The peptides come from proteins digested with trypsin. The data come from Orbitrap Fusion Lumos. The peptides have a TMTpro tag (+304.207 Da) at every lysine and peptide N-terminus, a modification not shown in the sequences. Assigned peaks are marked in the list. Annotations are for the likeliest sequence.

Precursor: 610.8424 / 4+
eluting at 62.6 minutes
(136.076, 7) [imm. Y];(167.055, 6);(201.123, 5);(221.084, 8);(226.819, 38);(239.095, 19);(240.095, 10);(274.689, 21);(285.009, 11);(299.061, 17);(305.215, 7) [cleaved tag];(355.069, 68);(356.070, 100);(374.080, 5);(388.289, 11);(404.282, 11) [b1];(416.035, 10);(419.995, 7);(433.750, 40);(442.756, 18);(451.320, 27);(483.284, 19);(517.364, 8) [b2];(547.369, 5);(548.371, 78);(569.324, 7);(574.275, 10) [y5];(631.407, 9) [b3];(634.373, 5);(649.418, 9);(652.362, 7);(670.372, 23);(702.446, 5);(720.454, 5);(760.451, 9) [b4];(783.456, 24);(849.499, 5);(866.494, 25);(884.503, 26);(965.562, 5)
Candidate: VINEPVKYSVEPNGMR, probability 90%
Mods: only the fixed ones
Molecular formula: C96[13C]14H180N24[15N]4O31S
Calculated monoisotopic mass: 2439.3441 Da
Precursor error: -1.5 ppm
Observed mass: 2439.340 Da
Order not shown by the fragments: P5-E11, P12-R16